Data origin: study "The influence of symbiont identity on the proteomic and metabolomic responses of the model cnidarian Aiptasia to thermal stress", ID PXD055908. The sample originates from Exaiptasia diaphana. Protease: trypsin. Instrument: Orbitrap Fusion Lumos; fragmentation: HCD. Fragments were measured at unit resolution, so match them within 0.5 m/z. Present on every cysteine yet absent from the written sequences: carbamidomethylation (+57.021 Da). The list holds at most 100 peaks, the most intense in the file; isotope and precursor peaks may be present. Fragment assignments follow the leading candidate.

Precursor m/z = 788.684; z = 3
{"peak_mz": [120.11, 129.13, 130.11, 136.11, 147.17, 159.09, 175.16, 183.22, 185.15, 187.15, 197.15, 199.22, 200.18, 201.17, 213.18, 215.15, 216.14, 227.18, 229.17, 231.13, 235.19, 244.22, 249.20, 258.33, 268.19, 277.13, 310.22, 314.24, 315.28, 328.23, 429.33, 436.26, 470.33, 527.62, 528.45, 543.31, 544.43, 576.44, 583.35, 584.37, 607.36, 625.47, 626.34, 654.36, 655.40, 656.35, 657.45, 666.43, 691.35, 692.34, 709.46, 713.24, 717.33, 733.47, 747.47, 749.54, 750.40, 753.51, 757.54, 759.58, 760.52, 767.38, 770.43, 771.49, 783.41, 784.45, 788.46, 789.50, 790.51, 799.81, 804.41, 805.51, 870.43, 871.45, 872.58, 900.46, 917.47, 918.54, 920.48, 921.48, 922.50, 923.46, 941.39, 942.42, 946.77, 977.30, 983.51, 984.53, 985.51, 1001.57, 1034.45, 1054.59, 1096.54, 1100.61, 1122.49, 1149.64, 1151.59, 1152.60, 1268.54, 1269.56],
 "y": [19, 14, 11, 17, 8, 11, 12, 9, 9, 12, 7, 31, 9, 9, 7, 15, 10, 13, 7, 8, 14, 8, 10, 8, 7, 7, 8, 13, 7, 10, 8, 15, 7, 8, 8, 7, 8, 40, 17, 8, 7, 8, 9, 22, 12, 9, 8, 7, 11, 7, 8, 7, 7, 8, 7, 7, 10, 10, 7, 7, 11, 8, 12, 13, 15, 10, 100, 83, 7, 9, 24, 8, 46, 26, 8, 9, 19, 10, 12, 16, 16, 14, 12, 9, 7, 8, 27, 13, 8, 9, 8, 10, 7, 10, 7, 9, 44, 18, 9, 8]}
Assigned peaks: 147.17 is y1 +K; 436.26 is y3 +CE; 583.35 is y4 +F; 654.36 is y5 +A; 783.41 is y6 +E; 870.43 is y7 +S; 983.51 is y8 +L; 1096.54 is y9 +I; 277.13 is b2 +YL; 607.36 is b5 +DSQ; 767.38 is b6 +C; 941.39 is b8 +SS; 1268.54 is b11 +PTE; 691.35 is b12²⁺ +I; 129.13 is y1-H2O; 249.20 is a2; 120.11 is F immonium; 136.11 is Y immonium; 584.37 is y4 13C; 655.40 is y5 13C; 784.45 is y6 13C; 871.45 is y7 13C; 942.42 is b8 13C; 984.53 is y8 13C; 1269.56 is b11 13C
Rank 1: YLDSQCSSPTEILSEAFCEK, probability 99%
Monoisotopic mass: 2363.0297 Da | Intensity explained: 27% | Backbone bonds with an ion: 12 of 19 | Source protein: Uncharacterized protein (A0A913YQI2) | Protein's organism: Exaiptasia diaphana | Measured neutral mass: 2363.030 Da | Residues whose order the peaks leave open: Y1-L2, D3-Q5, P9-E11, C18-E19